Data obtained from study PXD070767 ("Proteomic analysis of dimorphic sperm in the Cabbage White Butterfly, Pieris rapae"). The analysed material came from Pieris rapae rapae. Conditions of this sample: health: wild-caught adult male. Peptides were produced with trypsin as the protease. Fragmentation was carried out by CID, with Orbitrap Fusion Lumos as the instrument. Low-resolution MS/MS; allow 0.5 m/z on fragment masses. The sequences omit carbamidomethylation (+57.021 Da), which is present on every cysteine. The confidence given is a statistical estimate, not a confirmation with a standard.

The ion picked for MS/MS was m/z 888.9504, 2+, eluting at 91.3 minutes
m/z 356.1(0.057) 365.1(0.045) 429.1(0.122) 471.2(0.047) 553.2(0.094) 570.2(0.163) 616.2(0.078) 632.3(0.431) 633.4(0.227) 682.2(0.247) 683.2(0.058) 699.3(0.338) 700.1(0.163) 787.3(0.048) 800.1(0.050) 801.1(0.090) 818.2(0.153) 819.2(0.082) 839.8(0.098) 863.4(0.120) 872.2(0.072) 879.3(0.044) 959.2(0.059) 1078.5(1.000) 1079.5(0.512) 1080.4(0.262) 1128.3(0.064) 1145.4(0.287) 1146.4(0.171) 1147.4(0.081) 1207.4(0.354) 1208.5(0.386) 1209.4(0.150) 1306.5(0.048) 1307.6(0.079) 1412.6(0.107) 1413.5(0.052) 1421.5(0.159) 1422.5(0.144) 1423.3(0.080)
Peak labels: b4 = 356.1, y3 = 365.1, b5 = 471.2, b6-NH3 = 553.2, b6 = 570.2, y6 = 632.3, y6 M+1 = 633.4, b7-NH3 = 682.2, b7-NH3 M+1 = 683.2, b7 = 699.3, b7 M+1 = 700.1, y7 or y14++ = 818.2, b9 = 959.2, y9 = 1078.5, y9 M+1 = 1079.5, b10-NH3 = 1128.3, b10 = 1145.4, b10 M+1 = 1146.4, y10 = 1207.4, y11 = 1306.5, b13 = 1412.6, b13 M+1 = 1413.5, y12 = 1421.5, y12 M+1 = 1422.5
Sequence: AANVDVEPYWPGLFAK
Probability: 90%
Modifications: none; Intensity explained: 73%; Observed mass: 1775.886 Da; Order not fixed by the main ion series: A1-V4, P8-Y9, P11-L13, F14-K16